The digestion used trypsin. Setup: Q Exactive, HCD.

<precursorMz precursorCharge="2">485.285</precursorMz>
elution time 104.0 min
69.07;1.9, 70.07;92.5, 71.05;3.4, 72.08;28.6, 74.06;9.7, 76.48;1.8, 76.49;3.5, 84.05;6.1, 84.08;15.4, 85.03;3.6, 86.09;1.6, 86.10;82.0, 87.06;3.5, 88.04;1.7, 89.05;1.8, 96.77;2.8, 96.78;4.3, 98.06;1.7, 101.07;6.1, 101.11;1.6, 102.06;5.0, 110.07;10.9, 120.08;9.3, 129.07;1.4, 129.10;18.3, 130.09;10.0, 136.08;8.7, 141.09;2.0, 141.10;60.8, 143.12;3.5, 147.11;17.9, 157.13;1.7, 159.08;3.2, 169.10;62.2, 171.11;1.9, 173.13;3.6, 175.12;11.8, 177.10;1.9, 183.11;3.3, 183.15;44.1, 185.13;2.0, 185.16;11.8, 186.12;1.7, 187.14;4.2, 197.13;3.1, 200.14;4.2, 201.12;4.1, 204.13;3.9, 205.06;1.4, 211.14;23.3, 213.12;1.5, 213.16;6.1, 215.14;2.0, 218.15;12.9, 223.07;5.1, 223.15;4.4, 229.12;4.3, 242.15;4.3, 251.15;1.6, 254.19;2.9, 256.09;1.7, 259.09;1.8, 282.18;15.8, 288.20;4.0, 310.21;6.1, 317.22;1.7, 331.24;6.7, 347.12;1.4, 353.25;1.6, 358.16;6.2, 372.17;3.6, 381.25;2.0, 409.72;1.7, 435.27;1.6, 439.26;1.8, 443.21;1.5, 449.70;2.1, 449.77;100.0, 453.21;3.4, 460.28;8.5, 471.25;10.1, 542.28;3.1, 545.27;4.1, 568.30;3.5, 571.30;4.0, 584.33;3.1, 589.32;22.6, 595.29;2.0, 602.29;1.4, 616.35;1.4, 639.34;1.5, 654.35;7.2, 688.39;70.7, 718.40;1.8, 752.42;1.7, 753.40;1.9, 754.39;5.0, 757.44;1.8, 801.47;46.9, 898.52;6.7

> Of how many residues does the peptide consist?
It contains 9 residues.

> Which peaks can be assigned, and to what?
[(147.11, "y1"), (218.15, "y2"), (331.24, "y3"), (460.28, "y4"), (589.32, "y5"), (688.39, "y6"), (801.47, "y7"), (898.52, "y8"), (449.77, "y8 2+"), (169.10, "b2"), (282.18, "b3"), (381.25, "b4"), (639.34, "b6"), (752.42, "b7"), (129.10, "y1-H2O"), (130.09, "y1-NH3"), (200.14, "y2-H2O"), (201.12, "y2-NH3"), (571.30, "y5-H2O"), (141.10, "a2"), (254.19, "a3"), (353.25, "a4"), (157.13, "internal IA-CO"), (183.15, "internal PI-CO"), (185.13, "internal IA"), (185.16, "internal IV-CO"), (211.14, "internal PI"), (213.16, "internal IV"), (229.12, "internal VE"), (259.09, "internal EE"), (310.21, "internal PIV"), (358.16, "internal VEE"), (372.17, "internal EEI"), (439.26, "internal PIVE"), (471.25, "internal IVEE"), (568.30, "internal PIVEE"), (70.07, "immonium P"), (72.08, "immonium V"), (84.05, "immonium E-H2O"), (84.08, "immonium K-NH3"), (86.10, "immonium L/I"), (101.11, "immonium K"), (102.06, "immonium E")]

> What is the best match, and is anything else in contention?
APIVEEIAK, probability 99%

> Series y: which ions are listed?
y1, y2, y3, y4, y5, y6, y7 and y8.

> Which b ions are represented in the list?
b2, b3, b4, b6 and b7.

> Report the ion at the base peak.
Assignment for m/z 449.77: y8 2+, i.e. the last 8 residues (PIVEEIAK), charge 2+.